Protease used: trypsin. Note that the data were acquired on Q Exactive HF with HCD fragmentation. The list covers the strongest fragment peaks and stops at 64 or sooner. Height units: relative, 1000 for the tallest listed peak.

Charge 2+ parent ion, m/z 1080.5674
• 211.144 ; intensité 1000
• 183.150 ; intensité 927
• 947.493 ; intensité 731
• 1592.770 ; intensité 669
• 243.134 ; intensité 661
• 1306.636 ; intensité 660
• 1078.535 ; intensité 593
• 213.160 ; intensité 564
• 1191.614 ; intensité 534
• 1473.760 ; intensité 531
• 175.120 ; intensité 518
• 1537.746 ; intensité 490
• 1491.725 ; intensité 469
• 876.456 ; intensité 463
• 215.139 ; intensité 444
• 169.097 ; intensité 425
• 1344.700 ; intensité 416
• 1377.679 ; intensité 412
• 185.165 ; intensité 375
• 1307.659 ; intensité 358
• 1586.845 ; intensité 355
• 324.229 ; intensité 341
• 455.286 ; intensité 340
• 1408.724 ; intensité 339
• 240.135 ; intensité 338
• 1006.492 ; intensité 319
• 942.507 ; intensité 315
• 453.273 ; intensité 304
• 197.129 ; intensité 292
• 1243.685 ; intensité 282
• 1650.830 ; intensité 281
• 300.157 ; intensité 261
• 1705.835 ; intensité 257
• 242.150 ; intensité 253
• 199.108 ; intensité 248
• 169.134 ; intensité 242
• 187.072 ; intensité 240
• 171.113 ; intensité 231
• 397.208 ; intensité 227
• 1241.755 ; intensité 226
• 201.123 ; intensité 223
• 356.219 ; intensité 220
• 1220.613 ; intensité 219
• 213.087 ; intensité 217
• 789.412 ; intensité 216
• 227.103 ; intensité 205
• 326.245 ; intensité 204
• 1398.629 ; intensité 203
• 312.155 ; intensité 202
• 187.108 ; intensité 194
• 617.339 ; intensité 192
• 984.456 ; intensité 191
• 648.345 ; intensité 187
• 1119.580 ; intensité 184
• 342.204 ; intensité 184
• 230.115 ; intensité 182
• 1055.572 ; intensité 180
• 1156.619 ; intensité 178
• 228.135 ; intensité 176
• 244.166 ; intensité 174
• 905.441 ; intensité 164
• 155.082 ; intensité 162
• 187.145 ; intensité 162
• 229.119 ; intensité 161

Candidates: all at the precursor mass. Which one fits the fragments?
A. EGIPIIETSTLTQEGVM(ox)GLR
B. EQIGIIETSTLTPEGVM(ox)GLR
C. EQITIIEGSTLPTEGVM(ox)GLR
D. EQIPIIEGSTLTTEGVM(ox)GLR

(A)

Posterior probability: 0.99
Identified fragments: 175.120 y1, 648.345 y6, 905.441 y8, 1006.492 y9, 1119.580 y10, 1220.613 y11, 1307.659 y12, 1408.724 y13, 1537.746 y14, 1650.830 y15, 187.072 b2, 300.157 b3, 397.208 b4, 1344.700 y13-CH4SO, 1473.760 y14-CH4SO